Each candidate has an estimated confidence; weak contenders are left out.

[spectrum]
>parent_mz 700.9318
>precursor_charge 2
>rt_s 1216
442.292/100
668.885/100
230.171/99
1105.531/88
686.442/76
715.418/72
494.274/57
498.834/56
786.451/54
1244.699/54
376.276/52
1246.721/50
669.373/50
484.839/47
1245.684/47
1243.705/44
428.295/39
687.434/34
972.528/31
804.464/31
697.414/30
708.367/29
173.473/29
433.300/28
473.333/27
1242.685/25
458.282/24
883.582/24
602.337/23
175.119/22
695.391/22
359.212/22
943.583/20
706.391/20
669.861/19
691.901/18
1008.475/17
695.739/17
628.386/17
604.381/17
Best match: [TMT6plex]-EVSGLPGVGK[TMT6plex] [99%]
PTMs: a TMT 6/10/11-plex tag on the N-terminus and a TMT 6/10/11-plex tag on K10
Chemical formula: C57[13C]8H111N13[15N]2O18
Theoretical neutral mass: 1399.8441 Da
Precursor mass error: +3.6 ppm
Explained intensity: 27%
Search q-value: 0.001
Protein match: Crossover junction endonuclease MUS81-like HHH domain-containing protein (CHLRE_09g388726v5, A0A2K3DDZ0)
Residues: 315-324
Explained peaks:
intact tag	230.17
y5	686.44
b5	715.42
y1	376.28
b5-H2O	697.41
y2	433.30
b2	458.28
b4	602.34
b1	359.21
y8	943.58

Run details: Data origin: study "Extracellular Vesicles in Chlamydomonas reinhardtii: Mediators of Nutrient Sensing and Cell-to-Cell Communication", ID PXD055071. Origin (species): Chlamydomonas reinhardtii. The study examines extracellular vesicles released by the green microalga Chlamydomonas reinhardtii at different growth stages and under nitrogen depletion. EV proteomes were compared across logarithmic growth, nitrogen depletion and plateau (stationary) stage cultures, each in triplicate. Proteins were digested with trypsin. Mass spectrometer Orbitrap Fusion, fragmentation HCD.